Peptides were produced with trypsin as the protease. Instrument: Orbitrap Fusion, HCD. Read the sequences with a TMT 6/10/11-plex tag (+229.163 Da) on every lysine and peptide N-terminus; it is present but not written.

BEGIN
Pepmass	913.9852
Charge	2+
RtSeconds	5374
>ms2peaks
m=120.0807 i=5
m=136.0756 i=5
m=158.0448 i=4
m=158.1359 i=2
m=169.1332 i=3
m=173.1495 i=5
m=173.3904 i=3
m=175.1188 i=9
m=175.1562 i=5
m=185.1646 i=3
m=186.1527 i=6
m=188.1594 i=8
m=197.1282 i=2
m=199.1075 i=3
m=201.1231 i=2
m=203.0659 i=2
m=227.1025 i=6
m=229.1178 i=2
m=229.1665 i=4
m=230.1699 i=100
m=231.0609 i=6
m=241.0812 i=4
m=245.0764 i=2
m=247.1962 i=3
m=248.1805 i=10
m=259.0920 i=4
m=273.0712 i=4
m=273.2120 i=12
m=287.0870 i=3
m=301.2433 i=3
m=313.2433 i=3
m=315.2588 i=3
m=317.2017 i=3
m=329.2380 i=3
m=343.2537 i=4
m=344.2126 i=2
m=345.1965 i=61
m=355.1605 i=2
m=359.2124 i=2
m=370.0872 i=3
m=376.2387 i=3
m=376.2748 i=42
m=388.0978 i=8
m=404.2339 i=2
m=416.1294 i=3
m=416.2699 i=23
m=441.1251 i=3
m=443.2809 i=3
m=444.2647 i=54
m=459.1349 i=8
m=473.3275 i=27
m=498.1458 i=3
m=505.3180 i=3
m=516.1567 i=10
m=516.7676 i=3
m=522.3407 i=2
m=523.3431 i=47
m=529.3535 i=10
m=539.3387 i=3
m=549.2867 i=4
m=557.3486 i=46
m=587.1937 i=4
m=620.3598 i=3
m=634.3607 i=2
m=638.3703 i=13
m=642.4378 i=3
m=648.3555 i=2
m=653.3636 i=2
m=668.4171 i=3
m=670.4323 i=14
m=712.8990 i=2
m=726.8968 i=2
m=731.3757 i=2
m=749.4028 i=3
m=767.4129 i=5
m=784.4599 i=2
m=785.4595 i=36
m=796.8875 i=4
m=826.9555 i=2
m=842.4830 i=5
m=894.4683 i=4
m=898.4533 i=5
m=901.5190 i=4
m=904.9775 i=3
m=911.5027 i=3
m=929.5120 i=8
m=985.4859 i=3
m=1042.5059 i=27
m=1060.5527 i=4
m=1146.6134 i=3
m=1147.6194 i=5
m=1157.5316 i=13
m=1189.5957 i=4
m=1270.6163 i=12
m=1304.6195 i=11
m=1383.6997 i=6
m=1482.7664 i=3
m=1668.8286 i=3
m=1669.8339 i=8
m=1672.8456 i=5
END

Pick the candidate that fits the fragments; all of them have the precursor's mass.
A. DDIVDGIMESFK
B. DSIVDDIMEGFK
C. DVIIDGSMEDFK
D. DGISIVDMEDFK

Answer C: DVIIDGSMEDFK. b and y ions that find a matching peak: 5 for A, 5 for B, 21 for C and 11 for D.

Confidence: near certain, 99%
Assigned peaks:
* 230.1699 = intact tag
* 345.1965 = b1
* 444.2647 = b2
* 523.3431 = y2
* 557.3486 = b3
* 376.2748 = y1
* 785.4595 = b5
* 1042.5059 = y7
* 416.2699 = a2
* 670.4323 = b4
* 1157.5316 = y8
* 638.3703 = y3
* 1270.6163 = y9
* 1304.6195 = b10
* 529.3535 = a3
* 929.5120 = b7
* 1383.6997 = y10
* 842.4830 = b6
* 767.4129 = y4
* 898.4533 = y5
* 120.0807 = immonium F
* 901.5190 = a7
* 1189.5957 = b9
* 1060.5527 = b8
* 317.2017 = a1
* 985.4859 = y6
* 642.4378 = a4
* 1482.7664 = y11
* 539.3387 = b3-H2O
* 620.3598 = y3-H2O
* 911.5027 = b7-H2O
* 904.9775 = prec-H2O^2
* 749.4028 = y4-H2O
* 245.0764 = int. ED
* 229.1178 = int. ID
* 201.1231 = int. ID-CO